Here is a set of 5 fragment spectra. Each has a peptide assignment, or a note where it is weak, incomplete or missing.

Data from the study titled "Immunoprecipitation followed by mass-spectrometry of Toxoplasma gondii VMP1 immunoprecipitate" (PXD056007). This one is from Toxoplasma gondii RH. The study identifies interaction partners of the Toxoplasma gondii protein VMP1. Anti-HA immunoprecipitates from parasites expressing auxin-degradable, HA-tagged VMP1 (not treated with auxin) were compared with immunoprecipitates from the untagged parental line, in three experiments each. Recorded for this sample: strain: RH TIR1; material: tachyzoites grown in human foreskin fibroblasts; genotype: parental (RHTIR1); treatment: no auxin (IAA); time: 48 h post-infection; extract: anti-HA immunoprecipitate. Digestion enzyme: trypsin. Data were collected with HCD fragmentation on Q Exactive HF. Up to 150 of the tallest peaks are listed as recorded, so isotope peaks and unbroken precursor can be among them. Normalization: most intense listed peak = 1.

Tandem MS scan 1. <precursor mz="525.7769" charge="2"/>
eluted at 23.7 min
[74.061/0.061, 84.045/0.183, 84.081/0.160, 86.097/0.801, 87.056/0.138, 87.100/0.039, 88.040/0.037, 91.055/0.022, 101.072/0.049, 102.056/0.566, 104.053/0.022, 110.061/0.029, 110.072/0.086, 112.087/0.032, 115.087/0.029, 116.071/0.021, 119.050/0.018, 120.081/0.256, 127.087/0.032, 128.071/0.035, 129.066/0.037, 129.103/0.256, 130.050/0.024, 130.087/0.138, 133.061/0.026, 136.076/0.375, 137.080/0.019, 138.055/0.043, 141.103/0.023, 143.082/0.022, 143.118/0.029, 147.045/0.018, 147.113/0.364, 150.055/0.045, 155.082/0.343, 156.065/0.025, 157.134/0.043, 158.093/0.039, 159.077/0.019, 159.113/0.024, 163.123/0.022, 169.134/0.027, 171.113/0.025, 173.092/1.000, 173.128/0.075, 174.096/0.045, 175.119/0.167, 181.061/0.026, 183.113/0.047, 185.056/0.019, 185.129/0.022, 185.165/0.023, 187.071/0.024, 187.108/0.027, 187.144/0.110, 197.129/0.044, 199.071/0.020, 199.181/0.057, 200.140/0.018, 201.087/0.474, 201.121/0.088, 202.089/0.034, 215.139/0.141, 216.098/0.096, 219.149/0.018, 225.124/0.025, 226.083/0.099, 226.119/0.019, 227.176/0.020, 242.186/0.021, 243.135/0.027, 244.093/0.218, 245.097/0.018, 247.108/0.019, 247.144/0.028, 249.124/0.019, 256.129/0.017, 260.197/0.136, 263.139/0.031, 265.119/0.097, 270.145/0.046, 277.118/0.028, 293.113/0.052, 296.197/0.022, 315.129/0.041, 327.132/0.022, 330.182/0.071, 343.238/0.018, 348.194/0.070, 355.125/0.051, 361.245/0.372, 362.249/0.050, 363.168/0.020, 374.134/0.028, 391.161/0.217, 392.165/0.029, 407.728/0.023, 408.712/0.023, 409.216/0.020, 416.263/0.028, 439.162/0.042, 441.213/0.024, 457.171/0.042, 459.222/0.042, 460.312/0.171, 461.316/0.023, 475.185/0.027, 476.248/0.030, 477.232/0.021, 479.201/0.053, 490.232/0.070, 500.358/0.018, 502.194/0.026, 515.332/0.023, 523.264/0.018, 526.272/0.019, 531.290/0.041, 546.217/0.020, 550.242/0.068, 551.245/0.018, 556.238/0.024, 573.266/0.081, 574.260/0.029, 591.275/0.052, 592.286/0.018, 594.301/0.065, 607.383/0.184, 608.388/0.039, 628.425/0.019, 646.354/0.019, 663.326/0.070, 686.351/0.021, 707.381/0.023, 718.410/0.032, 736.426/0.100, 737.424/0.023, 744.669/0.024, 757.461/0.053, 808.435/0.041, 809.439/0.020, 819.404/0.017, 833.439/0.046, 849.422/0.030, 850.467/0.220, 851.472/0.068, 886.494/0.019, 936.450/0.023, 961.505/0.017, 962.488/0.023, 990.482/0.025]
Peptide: AENEFVTLK
Confidence: 0.50
Could also be: AENEFVTIK (confidence 0.50)
Fragment ions for the first candidate: 173.09 (a2) | 86.10 (imm. L/I) | 102.06 (imm. E) | 201.09 (b2) | 361.25 (y3) | 147.11 (y1) | 120.08 (imm. F) | 129.10 (y1-H2O) | 850.47 (y7) | 244.09 (int. EN) | 391.16 (int. NEF) | 607.38 (y5) | 84.05 (imm. E-H2O) | 460.31 (y4) | 84.08 (imm. K-NH3) | 215.14 (int. TL) | 130.09 (y1-NH3) | 87.06 (imm. N) | 260.20 (y2) | 187.14 (int. TL-CO) | 736.43 (y6) | 226.08 (int. EN-H2O) | 216.10 (int. EN-CO) | 201.12 (int. VT) | 173.13 (int. VT-CO) | 330.18 (int. FVT-H2O) | 348.19 (int. FVT) | 490.23 (int. NEFV) | 851.47 (y7 iso1) | 74.06 (imm. T) | 362.25 (y3 iso1) | 183.11 (int. VT-H2O) | 833.44 (y7-NH3) | 174.10 (a2 iso1) | 197.13 (int. TL-H2O) | 315.13 (b3) | 87.10 (imm. L/I iso1) | 608.39 (y5 iso1) | 202.09 (b2 iso1) | 718.41 (y6-H2O) | 392.17 (int. NEF iso1) | 247.14 (int. FV) | 277.12 (int. EF) | 461.32 (y4 iso1) | 737.42 (y6 iso1) | 962.49 (y8-NH3) | 242.19 (y2-H2O) | 477.23 (int. EFVT) | 249.12 (int. EF-CO) | 219.15 (int. FV-CO) | 343.24 (y3-H2O) | 245.10 (int. EN iso1) | 961.51 (y8-H2O)

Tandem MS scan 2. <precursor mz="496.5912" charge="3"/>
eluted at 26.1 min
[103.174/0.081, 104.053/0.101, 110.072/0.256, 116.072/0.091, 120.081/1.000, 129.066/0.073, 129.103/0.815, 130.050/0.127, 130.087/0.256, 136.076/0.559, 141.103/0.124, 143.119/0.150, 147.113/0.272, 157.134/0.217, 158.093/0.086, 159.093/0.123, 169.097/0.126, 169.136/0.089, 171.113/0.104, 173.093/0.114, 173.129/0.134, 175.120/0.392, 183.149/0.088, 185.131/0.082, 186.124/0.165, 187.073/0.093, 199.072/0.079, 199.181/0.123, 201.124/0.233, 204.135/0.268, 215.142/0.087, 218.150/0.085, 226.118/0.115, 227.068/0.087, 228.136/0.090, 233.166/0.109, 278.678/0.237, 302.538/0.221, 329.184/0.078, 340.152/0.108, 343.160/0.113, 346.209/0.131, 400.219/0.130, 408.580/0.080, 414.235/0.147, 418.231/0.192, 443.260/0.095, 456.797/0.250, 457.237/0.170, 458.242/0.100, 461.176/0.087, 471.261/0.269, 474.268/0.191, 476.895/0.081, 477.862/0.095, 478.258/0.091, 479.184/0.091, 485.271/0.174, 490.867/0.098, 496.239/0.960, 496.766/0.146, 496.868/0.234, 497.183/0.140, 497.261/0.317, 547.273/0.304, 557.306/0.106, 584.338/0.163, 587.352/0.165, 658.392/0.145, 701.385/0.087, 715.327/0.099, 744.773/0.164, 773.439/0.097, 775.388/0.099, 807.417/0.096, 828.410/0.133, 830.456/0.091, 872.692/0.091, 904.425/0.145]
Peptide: LGKDAVEDLES[Formyl]VGK
Confidence: 0.90
Could also be: nothing close
Bond coverage: 10 of 13
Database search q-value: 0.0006
Fragment ions: 129.10 (y1-H2O) | 547.27 (y5) | 147.11 (y1) | 204.14 (y2) | 130.09 (y1-NH3) | 418.23 (y4) | 485.27 (b5) | 186.12 (y2-H2O) | 584.34 (b6) | 143.12 (a2) | 414.24 (b4) | 904.43 (y8) | 828.41 (b8) | 400.22 (y4-H2O) | 141.10 (b3-H2O^2) | 171.11 (b2) | 775.39 (y7)

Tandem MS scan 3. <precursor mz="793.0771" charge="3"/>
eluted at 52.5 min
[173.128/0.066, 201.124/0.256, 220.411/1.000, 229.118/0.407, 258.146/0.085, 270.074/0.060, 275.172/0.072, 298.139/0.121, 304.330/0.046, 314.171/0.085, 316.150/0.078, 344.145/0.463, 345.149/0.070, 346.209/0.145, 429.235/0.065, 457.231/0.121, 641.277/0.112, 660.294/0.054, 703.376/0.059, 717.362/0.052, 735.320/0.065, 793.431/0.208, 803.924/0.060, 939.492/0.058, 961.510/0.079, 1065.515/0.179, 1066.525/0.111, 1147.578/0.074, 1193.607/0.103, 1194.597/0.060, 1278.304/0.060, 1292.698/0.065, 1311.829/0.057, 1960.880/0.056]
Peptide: [Formyl]-SLDLDSIIAEVKAQYEDIAQK
Confidence: 0.30
Could also be: S[Formyl]LDLDSIIAEVKAQYEDIAQK (confidence 0.05); anything else (confidence 0.65)
Fragment ions for the first candidate: 344.15 (b3) | 229.12 (b2) | 201.12 (a2) | 1065.52 (y9) | 346.21 (y3) | 457.23 (b4) | 641.28 (b6-H2O) | 1066.53 (y9 iso1) | 1193.61 (y10) | 258.15 (y2-NH3) | 314.17 (int. IAE) | 316.15 (a3) | 275.17 (y2) | 345.15 (b3 iso1) | 429.24 (a4) | 1292.70 (y11)

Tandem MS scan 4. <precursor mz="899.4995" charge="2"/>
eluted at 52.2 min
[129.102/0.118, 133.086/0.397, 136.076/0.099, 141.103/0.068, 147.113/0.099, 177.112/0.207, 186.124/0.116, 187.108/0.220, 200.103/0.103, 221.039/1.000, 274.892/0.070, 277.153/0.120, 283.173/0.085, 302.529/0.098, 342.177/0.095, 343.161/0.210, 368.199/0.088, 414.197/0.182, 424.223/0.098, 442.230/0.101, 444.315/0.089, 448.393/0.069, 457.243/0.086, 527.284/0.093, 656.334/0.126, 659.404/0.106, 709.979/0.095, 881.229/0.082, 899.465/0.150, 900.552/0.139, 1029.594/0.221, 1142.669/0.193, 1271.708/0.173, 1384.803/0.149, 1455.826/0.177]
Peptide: N[Deamidated]VQALEIELQSQLALK
Confidence: 0.80
Could also be: NVQ[Deamidated]ALEIELQSQLALK (confidence 0.20)
Fragment ions for the first candidate: 1029.59 (y9) | 187.11 (a2) | 343.16 (b3) | 1142.67 (y10) | 414.20 (b4) | 1455.83 (y13) | 1271.71 (y11) | 1384.80 (y12) | 656.33 (b6) | 129.10 (y1-H2O) | 659.40 (y6) | 442.23 (int. QALE) | 147.11 (y1) | 527.28 (b5) | 444.32 (y4) | 457.24 (int. LQSQ)

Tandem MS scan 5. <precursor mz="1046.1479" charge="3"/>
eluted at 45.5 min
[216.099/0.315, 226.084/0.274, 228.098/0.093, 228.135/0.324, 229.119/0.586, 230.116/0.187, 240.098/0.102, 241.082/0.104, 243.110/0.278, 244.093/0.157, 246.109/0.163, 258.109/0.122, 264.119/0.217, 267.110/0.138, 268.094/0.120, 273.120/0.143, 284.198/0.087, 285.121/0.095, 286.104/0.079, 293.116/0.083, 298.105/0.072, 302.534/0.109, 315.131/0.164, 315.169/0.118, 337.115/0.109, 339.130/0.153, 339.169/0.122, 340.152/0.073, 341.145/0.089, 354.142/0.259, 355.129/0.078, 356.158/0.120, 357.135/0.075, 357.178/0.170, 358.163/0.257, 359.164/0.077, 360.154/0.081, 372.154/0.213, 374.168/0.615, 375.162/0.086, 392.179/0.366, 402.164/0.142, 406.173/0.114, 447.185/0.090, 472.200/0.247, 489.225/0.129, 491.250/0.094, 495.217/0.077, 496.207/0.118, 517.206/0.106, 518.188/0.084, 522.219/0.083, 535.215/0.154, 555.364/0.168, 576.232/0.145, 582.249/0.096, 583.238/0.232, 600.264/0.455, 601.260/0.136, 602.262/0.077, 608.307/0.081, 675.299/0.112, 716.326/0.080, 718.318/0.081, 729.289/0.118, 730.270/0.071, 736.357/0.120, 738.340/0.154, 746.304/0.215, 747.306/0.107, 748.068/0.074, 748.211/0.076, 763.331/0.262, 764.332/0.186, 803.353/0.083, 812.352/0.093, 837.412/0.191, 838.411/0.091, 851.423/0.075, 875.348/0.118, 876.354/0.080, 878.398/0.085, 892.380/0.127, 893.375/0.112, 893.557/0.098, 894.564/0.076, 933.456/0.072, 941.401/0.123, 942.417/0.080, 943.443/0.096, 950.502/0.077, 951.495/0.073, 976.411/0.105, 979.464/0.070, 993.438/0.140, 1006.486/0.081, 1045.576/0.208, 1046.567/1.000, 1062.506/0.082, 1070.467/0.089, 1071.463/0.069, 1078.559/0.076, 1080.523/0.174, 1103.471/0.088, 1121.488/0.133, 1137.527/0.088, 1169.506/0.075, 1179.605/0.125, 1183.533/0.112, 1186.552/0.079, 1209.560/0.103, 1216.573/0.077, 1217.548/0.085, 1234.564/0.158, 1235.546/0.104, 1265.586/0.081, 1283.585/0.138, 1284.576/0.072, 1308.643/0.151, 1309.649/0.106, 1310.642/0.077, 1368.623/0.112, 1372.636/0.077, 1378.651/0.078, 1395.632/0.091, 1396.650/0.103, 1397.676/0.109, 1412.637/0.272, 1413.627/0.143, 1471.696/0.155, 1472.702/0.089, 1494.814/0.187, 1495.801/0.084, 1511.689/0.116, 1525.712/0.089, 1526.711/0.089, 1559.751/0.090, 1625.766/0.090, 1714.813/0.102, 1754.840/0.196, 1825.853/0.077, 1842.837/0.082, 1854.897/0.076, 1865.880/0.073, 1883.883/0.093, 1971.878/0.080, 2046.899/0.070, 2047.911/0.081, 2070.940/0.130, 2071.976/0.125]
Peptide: DIENQYETQITQIEHEVSSSGQEVQSSA
Confidence: 0.90
Could also be: nothing close
Bond coverage: 16 of 27
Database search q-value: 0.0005
Fragment ions: 374.17 (y4-H2O) | 229.12 (b2) | 600.26 (b5) | 392.18 (y4) | 763.33 (b6) | 354.14 (int. ENQ-H2O) | 358.16 (b3) | 472.20 (b4) | 583.24 (b5-NH3) | 264.12 (y3) | 746.30 (b6-NH3) | 372.15 (int. ENQ) | 764.33 (b6 iso1) | 357.18 (int. IEN) | 315.13 (int. GQE) | 246.11 (y3-H2O) | 1234.56 (b10) | 1471.70 (b26-H2O^2) | 535.22 (int. ENQY) | 273.12 (int. SGQ) | 402.16 (int. SGQE) | 993.44 (b8) | 1121.49 (b9) | 2070.94 (b17) | 892.38 (b7) | 339.17 (int. IEN-H2O) | 315.17 (int. VQS) | 875.35 (b7-NH3) | 406.17 (int. NQY) | 747.31 (b6-NH3 iso1) | 976.41 (b8-NH3) | 943.44 (y18-NH3^2) | 582.25 (b5-H2O) | 491.25 (y5) | 1559.75 (b13-NH3) | 1103.47 (b9-H2O) | 1217.55 (b10-NH3) | 522.22 (int. QYET) | 1842.84 (b15) | 360.15 (int. SSGQ) | 876.35 (b7-NH3 iso1) | 1971.88 (b16) | 716.33 (y14^2) | 1186.55 (b21-NH3^2) | 1216.57 (b10-H2O) | 1825.85 (b15-NH3) | 359.16 (b3 iso1) | 340.15 (b3-H2O)